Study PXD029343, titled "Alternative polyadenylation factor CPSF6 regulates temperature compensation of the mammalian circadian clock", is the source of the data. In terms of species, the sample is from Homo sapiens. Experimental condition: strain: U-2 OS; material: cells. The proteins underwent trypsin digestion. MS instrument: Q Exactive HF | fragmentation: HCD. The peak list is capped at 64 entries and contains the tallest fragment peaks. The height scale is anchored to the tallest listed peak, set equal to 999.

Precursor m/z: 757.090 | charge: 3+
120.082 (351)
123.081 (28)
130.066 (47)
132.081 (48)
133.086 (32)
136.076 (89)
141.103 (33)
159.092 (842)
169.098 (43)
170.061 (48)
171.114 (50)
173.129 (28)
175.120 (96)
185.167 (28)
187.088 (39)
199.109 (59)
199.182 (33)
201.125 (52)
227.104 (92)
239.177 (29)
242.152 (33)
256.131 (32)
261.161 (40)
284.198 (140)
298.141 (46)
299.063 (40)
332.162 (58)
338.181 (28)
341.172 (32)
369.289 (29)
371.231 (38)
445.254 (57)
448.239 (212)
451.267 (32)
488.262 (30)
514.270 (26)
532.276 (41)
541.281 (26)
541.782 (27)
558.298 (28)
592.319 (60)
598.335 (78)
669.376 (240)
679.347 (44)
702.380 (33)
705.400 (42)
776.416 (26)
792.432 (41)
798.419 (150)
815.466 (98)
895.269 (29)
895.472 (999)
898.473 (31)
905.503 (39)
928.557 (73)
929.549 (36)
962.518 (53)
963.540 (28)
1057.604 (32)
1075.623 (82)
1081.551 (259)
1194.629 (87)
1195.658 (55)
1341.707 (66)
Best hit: LGLISPAYLFLWPEAFLYR
Confidence in the match: almost certain
Runners-up: none close
Modifications: none
Theoretical neutral mass: 2268.2347 Da
Intensity explained: 83%
Bonds covered: 13 of 18
Protein's organism: Homo sapiens
Precursor neutral mass: 2268.248 Da
Order taken from the database: L1-G2, I4-Y8
Identified fragments:
120.082 (351) (imm F)
123.081 (28) (n/a)
130.066 (47) (n/a)
132.081 (48) (n/a)
133.086 (32) (n/a)
136.076 (89) (imm Y)
141.103 (33) (internal PA-CO)
159.092 (842) (imm W)
169.098 (43) (internal PA)
170.061 (48) (n/a)
171.114 (50) (b2+)
173.129 (28) (internal IS-CO)
175.120 (96) (y1+)
185.167 (28) (n/a)
187.088 (39) (n/a)
199.109 (59) (internal PE-CO)
199.182 (33) (n/a)
201.125 (52) (internal IS)
227.104 (92) (internal PE)
239.177 (29) (n/a)
242.152 (33) (n/a)
256.131 (32) (internal SPA)
261.161 (40) (internal LF)
284.198 (140) (b3+)
298.141 (46) (internal PEA)
299.063 (40) (n/a)
332.162 (58) (internal PAY)
338.181 (28) (y2+)
341.172 (32) (n/a)
369.289 (29) (n/a)
371.231 (38) (internal GLIS)
445.254 (57) (n/a)
448.239 (212) (y7++)
451.267 (32) (y3+)
488.262 (30) (n/a)
514.270 (26) (n/a)
532.276 (41) (y8-H2O++)
541.281 (26) (y8++)
541.782 (27) (y8++ isotope)
558.298 (28) (internal PEAFL)
592.319 (60) (internal PAYLF)
598.335 (78) (y4+)
669.376 (240) (y5+)
679.347 (44) (n/a)
702.380 (33) (n/a)
705.400 (42) (internal PAYLFL)
776.416 (26) (n/a)
792.432 (41) (n/a)
798.419 (150) (y6+)
815.466 (98) (b8+)
895.269 (29) (n/a)
895.472 (999) (y7+)
898.473 (31) (n/a)
905.503 (39) (n/a)
928.557 (73) (b9+)
929.549 (36) (n/a)
962.518 (53) (n/a)
963.540 (28) (n/a)
1057.604 (32) (b10-H2O+)
1075.623 (82) (b10+)
1081.551 (259) (y8+)
1194.629 (87) (y9+)
1195.658 (55) (n/a)
1341.707 (66) (y10+)